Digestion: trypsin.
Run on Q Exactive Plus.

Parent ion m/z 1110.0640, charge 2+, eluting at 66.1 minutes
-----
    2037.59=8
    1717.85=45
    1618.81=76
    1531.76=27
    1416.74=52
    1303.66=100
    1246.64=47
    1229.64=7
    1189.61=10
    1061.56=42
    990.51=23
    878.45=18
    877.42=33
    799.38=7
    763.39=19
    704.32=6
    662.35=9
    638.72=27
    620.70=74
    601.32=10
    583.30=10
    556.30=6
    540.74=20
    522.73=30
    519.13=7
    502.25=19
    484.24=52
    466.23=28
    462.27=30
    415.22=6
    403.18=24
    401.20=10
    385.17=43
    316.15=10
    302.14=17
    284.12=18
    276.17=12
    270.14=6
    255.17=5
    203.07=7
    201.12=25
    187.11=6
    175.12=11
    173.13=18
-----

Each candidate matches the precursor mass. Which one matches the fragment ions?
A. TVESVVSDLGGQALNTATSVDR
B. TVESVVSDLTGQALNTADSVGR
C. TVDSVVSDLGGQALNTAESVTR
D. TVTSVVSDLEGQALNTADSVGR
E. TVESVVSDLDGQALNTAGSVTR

Final answer: C, TVDSVVSDLGGQALNTAESVTR. Matches (b and y ions) = 2 for A, 2 for B, 20 for C, 2 for D and 4 for E.

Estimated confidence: high, 99%
Peaks accounted for: 175.12 is y1, 276.17 is y2, 462.27 is y4, 662.35 is y6, 763.39 is y7, 877.42 is y8, 990.51 is y9, 1061.56 is y10, 1189.61 is y11, 1246.64 is y12, 1303.66 is y13, 1416.74 is y14, 1531.76 is y15, 1618.81 is y16, 1717.85 is y17, 201.12 is b2, 316.15 is b3, 403.18 is b4, 502.25 is b5, 601.32 is b6, 385.17 is b4-H2O, 484.24 is b5-H2O, 583.30 is b6-H2O, 173.13 is a2, 187.11 is internal-SV, 203.07 is internal-DS, 284.12 is internal-VDS-H2O, 302.14 is internal-VDS, 401.20 is internal-VDSV, 415.22 is internal-VSDL